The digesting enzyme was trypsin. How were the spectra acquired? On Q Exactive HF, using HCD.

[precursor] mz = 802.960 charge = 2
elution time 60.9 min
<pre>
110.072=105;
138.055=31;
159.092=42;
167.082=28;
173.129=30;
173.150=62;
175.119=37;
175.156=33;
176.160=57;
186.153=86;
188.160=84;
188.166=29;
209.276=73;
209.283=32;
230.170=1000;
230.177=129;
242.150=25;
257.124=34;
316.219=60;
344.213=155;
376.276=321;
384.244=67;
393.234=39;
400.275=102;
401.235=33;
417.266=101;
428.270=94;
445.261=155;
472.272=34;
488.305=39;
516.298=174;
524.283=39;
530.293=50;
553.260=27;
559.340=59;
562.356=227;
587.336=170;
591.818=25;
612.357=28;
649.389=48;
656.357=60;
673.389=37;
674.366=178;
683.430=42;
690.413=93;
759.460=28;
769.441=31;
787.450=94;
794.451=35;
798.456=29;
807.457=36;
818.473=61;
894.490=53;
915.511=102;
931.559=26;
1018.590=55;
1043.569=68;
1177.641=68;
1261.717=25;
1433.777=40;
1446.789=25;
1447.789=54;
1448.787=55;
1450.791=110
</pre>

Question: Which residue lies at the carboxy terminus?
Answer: Lysine (K).

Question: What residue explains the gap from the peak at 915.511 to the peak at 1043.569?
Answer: A difference of 128.058 is observed; it matches glutamine (Q), residue mass 128.059.

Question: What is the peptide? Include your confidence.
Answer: [TMT6plex]-NTAASLQQWK[TMT6plex]
Match confidence: 99%

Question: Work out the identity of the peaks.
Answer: 159.092 imm. W | 230.170 cleaved tag | 242.150 internal LQ | 257.124 internal QQ | 316.219 a1 | 344.213 b1 | 376.276 y1 | 417.266 a2 | 445.261 b2 | 488.305 a3 | 516.298 b3 | 559.340 a4 | 562.356 y2 | 587.336 b4 | 656.357 b5-H2O | 673.389 y3-NH3 | 674.366 b5 | 690.413 y3 | 759.460 a6 | 769.441 b6-H2O | 787.450 b6 | 794.451 prec-NH3++ | 818.473 y4 | 915.511 b7 | 931.559 y5 | 1018.590 y6 | 1043.569 b8 | 1261.717 y9

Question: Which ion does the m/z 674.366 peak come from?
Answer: The ion at m/z 674.366 is b5, corresponding to the first 5 residues (NTAAS), charge 1+.

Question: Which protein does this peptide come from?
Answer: Survival motor neuron protein (SMN1, Q16637), residues 84 to 93.